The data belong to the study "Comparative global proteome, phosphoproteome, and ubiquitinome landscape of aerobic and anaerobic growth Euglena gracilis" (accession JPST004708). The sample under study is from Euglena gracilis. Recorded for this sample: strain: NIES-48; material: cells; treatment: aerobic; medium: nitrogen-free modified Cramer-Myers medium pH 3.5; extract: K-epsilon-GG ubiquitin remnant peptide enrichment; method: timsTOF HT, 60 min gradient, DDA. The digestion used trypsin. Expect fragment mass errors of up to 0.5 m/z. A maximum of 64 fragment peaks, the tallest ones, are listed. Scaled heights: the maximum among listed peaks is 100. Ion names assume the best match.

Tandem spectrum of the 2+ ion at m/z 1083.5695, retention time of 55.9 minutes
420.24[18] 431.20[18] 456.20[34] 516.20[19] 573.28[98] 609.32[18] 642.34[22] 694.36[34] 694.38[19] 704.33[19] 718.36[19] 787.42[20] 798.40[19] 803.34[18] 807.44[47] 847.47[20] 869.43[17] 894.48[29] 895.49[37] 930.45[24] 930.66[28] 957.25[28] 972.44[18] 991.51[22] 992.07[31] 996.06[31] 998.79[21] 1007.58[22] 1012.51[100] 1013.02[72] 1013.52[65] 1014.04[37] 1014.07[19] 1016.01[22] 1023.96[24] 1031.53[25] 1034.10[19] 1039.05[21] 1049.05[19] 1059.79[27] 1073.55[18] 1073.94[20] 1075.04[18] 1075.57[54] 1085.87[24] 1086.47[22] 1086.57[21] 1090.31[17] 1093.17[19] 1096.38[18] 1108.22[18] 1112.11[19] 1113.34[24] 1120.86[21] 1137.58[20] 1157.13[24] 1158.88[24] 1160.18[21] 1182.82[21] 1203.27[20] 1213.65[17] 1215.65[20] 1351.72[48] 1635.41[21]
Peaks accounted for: {"456.20": "b5-H2O", "573.28": "b6", "694.36": "y6", "787.42": "a8", "807.44": "y7", "894.48": "y8", "930.45": "b9", "1007.58": "y9", "1012.51": "y18^2+", "1031.53": "b10", "1351.72": "y12"}
Peptide: AAPSFVELDTQLSIFETGIK (90%)
PTMs: none
Chemical formula: C99H156N22O32
Calculated mass: 2165.1256 Da
Intensity explained: 28%
Cleavages seen: 9 of 19
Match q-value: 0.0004
From protein: ATP synthase subunit beta, chloroplastic (atpB, P31476)
Protein positions: 124-143
Neutral mass: 2165.124 Da
Order taken from the database: P3-V6, E7-L8, F15-K20